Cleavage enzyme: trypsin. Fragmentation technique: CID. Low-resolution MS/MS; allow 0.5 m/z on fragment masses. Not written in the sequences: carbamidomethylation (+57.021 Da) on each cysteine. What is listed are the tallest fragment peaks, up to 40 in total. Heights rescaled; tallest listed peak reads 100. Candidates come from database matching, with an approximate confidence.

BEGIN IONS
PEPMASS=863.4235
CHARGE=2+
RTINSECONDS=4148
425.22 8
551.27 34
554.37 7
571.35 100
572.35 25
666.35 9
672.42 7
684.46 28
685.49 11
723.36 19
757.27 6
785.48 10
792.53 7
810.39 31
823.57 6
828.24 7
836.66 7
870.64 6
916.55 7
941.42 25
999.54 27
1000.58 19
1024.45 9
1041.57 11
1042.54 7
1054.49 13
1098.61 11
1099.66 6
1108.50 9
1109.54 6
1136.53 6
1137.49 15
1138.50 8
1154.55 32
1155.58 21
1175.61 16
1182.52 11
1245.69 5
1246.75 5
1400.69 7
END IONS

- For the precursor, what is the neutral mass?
  Applying (m/z − 1.00728) × 2 yields 1724.832 Da.

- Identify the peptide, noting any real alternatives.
  * VLISMQLMSGDPCFK | 0.99

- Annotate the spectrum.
  551.27 -> y(4); 666.35 -> y(5); 672.42 -> b(6); 723.36 -> y(6); 757.27 -> y(13)++; 785.48 -> b(7); 810.39 -> y(7); 916.55 -> b(8); 941.42 -> y(8); 1054.49 -> y(9); 1175.61 -> b(11); 1182.52 -> y(10); 1400.69 -> y(12)

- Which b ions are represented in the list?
  b6, b7, b8 and b11.

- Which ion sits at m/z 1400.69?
  m/z 1400.69 is assigned as y(12), that is, the last 12 residues (SMQLMSGDPCFK), charge 1+.